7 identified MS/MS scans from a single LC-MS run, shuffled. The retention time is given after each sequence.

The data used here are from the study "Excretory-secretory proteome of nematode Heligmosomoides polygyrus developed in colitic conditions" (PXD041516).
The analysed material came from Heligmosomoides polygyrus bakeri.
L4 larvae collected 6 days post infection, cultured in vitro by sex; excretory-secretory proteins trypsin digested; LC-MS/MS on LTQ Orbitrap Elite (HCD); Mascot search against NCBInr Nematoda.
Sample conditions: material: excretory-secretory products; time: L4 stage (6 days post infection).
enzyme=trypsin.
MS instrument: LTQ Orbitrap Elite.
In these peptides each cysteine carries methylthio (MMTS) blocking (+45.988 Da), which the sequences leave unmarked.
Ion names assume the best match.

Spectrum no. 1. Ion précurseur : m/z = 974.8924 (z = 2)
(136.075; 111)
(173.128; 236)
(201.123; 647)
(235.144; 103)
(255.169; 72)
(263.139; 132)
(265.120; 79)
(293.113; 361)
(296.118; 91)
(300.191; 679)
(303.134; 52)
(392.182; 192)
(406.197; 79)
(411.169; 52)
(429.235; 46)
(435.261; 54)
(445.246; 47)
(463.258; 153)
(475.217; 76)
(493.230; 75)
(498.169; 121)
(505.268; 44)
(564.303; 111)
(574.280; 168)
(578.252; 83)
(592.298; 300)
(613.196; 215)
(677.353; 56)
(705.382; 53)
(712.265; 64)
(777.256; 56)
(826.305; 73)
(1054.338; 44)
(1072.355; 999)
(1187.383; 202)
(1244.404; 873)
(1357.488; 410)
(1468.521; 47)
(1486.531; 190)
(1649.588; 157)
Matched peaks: 136.075 is Y immonium; 173.128 is a2; 201.123 is b2; 235.144 is int(VY-CO); 263.139 is int(VY); 265.120 is int(YE-CO); 293.113 is int(YE); 300.191 is b3; 392.182 is int(VYE); 406.197 is int(YEI); 435.261 is a4; 445.246 is b4-H2O; 463.258 is b4; 498.169 is y4; 505.268 is int(LVYE); 564.303 is a5; 592.298 is b5; 613.196 is y5; 705.382 is b6; 712.265 is y6; 826.305 is y7; 1054.338 is y9-H2O; 1072.355 is y9; 1187.383 is y10; 1244.404 is y11; 1357.488 is y12; 1468.521 is y13-H2O; 1486.531 is y13; 1649.588 is y14
Peptide matches: {"SLVYEIGDPCNVDSDCK": 0.99}
RT: 130.6 min

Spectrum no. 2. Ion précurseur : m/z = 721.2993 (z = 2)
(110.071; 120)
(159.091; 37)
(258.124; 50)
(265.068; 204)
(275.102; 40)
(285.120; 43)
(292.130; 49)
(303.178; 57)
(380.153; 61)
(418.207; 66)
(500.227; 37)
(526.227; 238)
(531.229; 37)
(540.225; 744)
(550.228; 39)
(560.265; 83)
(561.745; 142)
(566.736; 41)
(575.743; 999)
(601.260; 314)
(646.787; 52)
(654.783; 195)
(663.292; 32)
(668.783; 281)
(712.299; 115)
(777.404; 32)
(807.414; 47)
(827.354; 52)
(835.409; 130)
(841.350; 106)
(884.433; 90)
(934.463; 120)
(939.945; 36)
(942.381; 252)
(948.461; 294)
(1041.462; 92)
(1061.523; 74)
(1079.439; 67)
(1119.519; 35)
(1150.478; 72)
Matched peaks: 110.071 is H immonium; 159.091 is W immonium; 258.124 is int(AW); 292.130 is y2; 500.227 is y4; 540.225 is b9++; 550.228 is int(PEDHA); 566.736 is b10-H2O++; 575.743 is b10++; 601.260 is b5; 668.783 is b11++; 712.299 is parent-H2O++; 827.354 is b7; 841.350 is y7; 942.381 is b8; 1079.439 is b9; 1150.478 is b10
Peptide matches: {"AREEDPEDHAWS": 0.99}
RT: 43.7 min

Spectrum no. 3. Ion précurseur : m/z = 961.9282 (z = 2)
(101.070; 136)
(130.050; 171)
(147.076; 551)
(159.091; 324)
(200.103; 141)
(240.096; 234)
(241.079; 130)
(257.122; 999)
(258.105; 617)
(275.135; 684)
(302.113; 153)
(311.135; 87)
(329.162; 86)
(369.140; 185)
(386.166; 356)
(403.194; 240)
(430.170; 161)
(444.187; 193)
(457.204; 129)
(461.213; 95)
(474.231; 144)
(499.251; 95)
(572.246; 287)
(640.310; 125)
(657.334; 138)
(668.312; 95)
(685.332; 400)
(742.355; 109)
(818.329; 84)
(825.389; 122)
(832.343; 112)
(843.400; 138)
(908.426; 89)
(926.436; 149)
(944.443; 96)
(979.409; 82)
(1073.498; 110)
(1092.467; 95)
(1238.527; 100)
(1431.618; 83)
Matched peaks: 101.070 is Q immonium; 130.050 is y1-NH3; 147.076 is y1; 159.091 is W immonium; 200.103 is int(AQ); 257.122 is y2-H2O; 275.135 is y2; 302.113 is int(WD); 329.162 is b3; 386.166 is y3-NH3; 403.194 is y3; 430.170 is int(WDQ); 444.187 is b4; 457.204 is y4-NH3; 474.231 is y4; 572.246 is b5; 657.334 is a6; 685.332 is b6; 742.355 is b7; 825.389 is b8-H2O; 832.343 is y7; 843.400 is b8; 926.436 is b9-H2O; 944.443 is b9; 979.409 is y8; 1073.498 is b10-H2O; 1238.527 is y11; 1431.618 is b13-H2O
Peptide matches: {"AAWDQLGTTFNDEAQQQ": 0.99}
RT: 109.3 min

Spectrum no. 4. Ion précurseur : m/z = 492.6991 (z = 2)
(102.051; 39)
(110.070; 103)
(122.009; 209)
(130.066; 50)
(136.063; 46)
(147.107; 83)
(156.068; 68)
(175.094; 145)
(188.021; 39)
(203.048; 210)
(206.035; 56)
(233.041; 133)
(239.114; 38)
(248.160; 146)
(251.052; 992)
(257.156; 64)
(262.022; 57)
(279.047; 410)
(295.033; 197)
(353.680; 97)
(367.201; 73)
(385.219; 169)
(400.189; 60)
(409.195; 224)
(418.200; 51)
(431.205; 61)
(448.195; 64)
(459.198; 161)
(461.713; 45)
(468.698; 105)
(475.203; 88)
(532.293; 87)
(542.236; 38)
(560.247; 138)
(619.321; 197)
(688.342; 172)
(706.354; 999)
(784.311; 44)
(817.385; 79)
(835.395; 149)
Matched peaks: 110.070 is H immonium; 122.009 is a1; 239.114 is int(HT); 248.160 is y2; 251.052 is a2; 279.047 is b2; 353.680 is y6++; 385.219 is y3; 409.195 is y7-H2O++; 418.200 is y7++; 459.198 is int(SSFH); 532.293 is y4; 619.321 is y5; 688.342 is y6-H2O; 706.354 is y6; 817.385 is y7-H2O; 835.395 is y7
Peptide matches: {"CESSFHTK": 0.99}
RT: 31.5 min

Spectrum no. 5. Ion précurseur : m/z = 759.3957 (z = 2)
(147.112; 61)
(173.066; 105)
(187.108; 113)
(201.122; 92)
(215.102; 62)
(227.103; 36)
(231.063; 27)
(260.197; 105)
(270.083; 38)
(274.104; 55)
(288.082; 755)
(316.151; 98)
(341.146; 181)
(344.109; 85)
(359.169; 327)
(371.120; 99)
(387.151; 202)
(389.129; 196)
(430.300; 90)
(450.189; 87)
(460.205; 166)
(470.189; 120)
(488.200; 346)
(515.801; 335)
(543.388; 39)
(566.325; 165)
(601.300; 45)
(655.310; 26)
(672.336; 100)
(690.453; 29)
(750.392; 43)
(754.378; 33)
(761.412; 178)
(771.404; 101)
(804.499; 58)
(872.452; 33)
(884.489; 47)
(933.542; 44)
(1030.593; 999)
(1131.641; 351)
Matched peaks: 147.112 is y1; 187.108 is int(DV-CO); 201.122 is int(VT); 215.102 is int(DV); 227.103 is int(PE); 231.063 is int(DD); 260.197 is y2; 288.082 is b3; 316.151 is int(DVT); 341.146 is int(PEN); 387.151 is b4; 430.300 is y4; 460.205 is a5; 470.189 is b5-H2O; 488.200 is b5; 515.801 is y9++; 543.388 is y5; 566.325 is y10++; 601.300 is int(PENFL); 672.336 is int(PENFLA); 690.453 is y6; 750.392 is parent-H2O++; 804.499 is y7; 933.542 is y8; 1030.593 is y9; 1131.641 is y10
Peptide matches: {"GDDVTPENFLAVLK": 0.99}
RT: 138.1 min

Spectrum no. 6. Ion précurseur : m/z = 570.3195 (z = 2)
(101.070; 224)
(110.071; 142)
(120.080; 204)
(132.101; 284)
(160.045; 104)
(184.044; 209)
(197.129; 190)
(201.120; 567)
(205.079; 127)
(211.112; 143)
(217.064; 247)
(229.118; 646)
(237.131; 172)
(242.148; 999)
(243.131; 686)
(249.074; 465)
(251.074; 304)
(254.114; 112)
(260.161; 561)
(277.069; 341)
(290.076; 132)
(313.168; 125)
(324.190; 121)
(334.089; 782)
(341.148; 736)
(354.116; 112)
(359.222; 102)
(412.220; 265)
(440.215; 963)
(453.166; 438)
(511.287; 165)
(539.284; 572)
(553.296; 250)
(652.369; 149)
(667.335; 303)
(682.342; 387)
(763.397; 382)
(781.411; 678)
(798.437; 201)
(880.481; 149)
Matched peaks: 101.070 is Q immonium; 132.101 is y1; 229.118 is b2; 243.131 is y2-NH3; 260.161 is y2; 324.190 is b3-H2O; 341.148 is int(PEN); 440.215 is int(PENV); 539.284 is int(PENVV); 682.342 is b6; 763.397 is b7-H2O; 781.411 is b7; 798.437 is y7; 880.481 is b8
Peptide matches: {"EVLPENVVQL": 0.99}
RT: 116.8 min

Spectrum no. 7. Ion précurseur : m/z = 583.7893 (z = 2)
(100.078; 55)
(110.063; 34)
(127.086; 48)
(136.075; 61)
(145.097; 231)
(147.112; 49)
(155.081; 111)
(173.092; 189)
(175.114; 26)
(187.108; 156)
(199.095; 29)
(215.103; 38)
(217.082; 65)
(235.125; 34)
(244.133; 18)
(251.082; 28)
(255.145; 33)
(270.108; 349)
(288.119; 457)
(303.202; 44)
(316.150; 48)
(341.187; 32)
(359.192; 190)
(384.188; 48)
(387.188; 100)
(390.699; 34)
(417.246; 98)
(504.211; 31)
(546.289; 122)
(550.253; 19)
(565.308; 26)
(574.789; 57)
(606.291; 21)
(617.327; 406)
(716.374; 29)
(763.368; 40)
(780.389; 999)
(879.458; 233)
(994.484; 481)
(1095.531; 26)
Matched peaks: 136.075 is Y immonium; 145.097 is a2; 147.112 is y1; 155.081 is b2-H2O; 173.092 is b2; 187.108 is int(DV-CO); 215.103 is int(DV); 217.082 is int(TD); 270.108 is b3-H2O; 288.119 is b3; 303.202 is y3; 316.150 is int(TDV); 359.192 is a4; 387.188 is b4; 390.699 is y7++; 417.246 is y4; 546.289 is y5; 550.253 is b5; 574.789 is parent-H2O++; 617.327 is y6; 763.368 is y7-NH3; 780.389 is y7; 879.458 is y8; 994.484 is y9; 1095.531 is y10
Peptide matches: {"ATDVYAQ(+0.98)NGVK": 0.90, "ATDVYAQN(+0.98)GVK": 0.05}
RT: 40.0 min